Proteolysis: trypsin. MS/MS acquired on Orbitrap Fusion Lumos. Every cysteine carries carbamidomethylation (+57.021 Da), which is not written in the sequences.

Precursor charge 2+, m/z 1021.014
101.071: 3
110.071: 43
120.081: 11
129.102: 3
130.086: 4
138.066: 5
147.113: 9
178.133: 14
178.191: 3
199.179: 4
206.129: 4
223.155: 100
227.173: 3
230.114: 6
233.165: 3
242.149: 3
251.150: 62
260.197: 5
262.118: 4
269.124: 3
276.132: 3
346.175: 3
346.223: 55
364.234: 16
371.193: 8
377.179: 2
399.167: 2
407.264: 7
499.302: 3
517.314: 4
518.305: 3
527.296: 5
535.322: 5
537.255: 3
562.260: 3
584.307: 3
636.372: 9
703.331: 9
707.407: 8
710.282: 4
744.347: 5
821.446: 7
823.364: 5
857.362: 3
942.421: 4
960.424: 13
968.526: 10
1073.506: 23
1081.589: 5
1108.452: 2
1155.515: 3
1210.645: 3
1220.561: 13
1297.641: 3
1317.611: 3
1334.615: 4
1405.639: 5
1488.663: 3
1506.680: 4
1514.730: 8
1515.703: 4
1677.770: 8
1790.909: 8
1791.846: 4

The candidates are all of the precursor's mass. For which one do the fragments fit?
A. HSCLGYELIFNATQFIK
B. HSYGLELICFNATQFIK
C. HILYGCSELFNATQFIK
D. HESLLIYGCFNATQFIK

HILYGCSELFNATQFIK, labeled C.

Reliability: 99%
Peak labels:
101.071,imm. Q
110.071,imm. H
120.081,imm. F
129.102,y1-H2O
130.086,y1-NH3
147.113,y1
199.179,internal-IL-CO
223.155,a2
227.173,internal-IL
230.114,internal-TQ
251.150,b2
260.197,y2
262.118,internal-FN
276.132,internal-QF
346.223,b3-H2O
364.234,b3
377.179,internal-TQF
407.264,y3
499.302,a4
517.314,y4-H2O
527.296,b4
535.322,y4
537.255,b9 2+
636.372,y5
703.331,b12 2+
707.407,y6
744.347,b6
821.446,y7
942.421,b8-H2O
960.424,b8
968.526,y8
1073.506,b9
1081.589,y9
1210.645,y10
1220.561,b10
1334.615,b11
1405.639,b12
1514.730,y13
1677.770,y14